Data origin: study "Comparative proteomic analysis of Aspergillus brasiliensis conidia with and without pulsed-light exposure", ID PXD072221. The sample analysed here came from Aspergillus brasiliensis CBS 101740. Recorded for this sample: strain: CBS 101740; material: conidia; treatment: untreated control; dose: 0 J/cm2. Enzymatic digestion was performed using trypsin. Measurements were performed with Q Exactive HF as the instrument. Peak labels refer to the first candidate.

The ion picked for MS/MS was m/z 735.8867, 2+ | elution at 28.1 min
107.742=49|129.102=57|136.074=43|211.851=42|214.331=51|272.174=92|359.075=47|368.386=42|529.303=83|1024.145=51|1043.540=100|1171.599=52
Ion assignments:
y2: 272.174
b5: 529.303
Sequences that fit:
  KASIEQQWIDPR, toss-up, 60%
  something else, toss-up, 40%
Precursor neutral mass: 1469.759 Da